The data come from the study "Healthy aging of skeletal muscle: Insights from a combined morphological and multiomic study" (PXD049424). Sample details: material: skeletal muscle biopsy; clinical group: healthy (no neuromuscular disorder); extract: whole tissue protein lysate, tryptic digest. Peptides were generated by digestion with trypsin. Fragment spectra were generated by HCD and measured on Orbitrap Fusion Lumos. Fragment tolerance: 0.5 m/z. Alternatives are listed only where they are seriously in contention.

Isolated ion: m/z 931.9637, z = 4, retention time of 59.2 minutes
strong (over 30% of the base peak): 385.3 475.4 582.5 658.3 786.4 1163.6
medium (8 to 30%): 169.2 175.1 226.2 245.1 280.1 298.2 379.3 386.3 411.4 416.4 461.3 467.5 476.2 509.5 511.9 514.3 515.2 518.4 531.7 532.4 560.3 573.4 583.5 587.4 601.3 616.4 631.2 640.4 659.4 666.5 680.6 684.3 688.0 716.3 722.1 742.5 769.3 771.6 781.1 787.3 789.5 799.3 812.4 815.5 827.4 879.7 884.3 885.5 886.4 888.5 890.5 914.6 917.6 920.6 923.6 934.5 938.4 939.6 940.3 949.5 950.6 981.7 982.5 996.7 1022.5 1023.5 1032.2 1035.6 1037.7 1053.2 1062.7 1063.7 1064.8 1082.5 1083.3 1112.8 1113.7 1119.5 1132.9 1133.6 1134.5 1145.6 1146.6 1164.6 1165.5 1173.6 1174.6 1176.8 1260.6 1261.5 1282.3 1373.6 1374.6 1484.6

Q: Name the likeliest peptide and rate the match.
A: KPPVFDQHLTPVTVSEGEYVQLSC[Trioxidation]HVQGSEPIR - 90%

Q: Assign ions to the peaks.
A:
| m/z | ion |
|---|---|
| 175.1 | y1 |
| 226.2 | b2 |
| 385.3 | y3 |
| 386.3 | y3 isotope |
| 475.4 | b8++ |
| 511.9 | y9++ |
| 514.3 | y4 |
| 515.2 | y4 isotope |
| 531.7 | b9++ |
| 582.5 | b10++ |
| 601.3 | y5 |
| 658.3 | y6 |
| 659.4 | y6 isotope |
| 680.6 | b12++ |
| 684.3 | b6 |
| 786.4 | y7 |
| 787.3 | y7 isotope |
| 812.4 | b7 |
| 885.5 | y8 |
| 886.4 | y8 isotope |
| 888.5 | b16++ or y24+++ |
| 949.5 | b8 |
| 950.6 | b8 isotope |
| 981.7 | b18++ |
| 1022.5 | y9 |
| 1112.8 | b20++ |
| 1145.6 | b10-H2O |
| 1163.6 | b10 |
| 1164.6 | b10 isotope |
| 1173.6 | y10 |
| 1174.6 | y10 isotope |
| 1176.8 | b21++ |
| 1260.6 | y11 |
| 1261.5 | y11 isotope |
| 1373.6 | y12 |
| 1484.6 | y13-NH3 |

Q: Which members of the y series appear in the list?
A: y1, y3, y4, y5, y6, y7, y8, y9, y10, y11 and y12.